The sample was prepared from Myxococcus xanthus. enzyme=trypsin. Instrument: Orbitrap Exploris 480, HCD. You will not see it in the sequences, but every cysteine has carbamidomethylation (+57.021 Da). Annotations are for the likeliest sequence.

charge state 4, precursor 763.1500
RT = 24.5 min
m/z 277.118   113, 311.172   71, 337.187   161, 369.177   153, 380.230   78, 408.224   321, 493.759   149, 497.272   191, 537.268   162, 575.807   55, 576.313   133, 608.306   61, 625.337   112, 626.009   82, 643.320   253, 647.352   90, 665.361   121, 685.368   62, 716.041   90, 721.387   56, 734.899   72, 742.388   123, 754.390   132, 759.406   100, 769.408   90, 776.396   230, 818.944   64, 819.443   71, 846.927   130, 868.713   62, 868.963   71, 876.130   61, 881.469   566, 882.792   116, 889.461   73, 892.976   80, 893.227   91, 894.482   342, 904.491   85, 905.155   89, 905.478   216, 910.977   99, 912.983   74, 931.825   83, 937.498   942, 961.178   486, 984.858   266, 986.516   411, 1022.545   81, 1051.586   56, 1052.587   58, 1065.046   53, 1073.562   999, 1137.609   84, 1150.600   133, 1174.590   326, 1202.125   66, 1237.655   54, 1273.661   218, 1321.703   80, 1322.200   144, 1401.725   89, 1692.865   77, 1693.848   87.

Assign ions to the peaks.
643.320 is y5 | 742.388 is y6 +V | 889.461 is y7 +F | 986.516 is y8 +P | 493.759 is y8²⁺ | 1073.562 is y9 +S | 537.268 is y9²⁺ | 1174.590 is y10 +T | 1273.661 is y11 +V | 1401.725 is y12 +Q | 1692.865 is y15 +PGH | 846.927 is y15²⁺ | 910.977 is y16²⁺ +K | 716.041 is y19³⁺ +PVE | 1137.609 is y20²⁺ +K | 1202.125 is y21²⁺ +E | 1237.655 is y22²⁺ +A | 1321.703 is y24²⁺ +PA | 881.469 is y24³⁺ | 905.155 is y25³⁺ +A | 937.498 is y26³⁺ +P | 961.178 is y27³⁺ +A | 984.858 is y28³⁺ +A | 337.187 is b4 | 408.224 is b5 +A | 576.313 is b7 +PA | 647.352 is b8 +A | 776.396 is b9 +E | 904.491 is b10 +K | 626.009 is b19³⁺ | 1065.046 is y19-NH3²⁺ | 380.230 is a5 | 311.172 is int(AAPA) | 369.177 is int(PAAE) | 497.272 is int(PAAEK) | 1322.200 is y24²⁺+i

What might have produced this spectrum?
PAAPAPAAEKPVEKPGHQVTSPFVGTFYR - firm

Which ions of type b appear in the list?
b4, b5, b7, b8, b9, b10 and b19.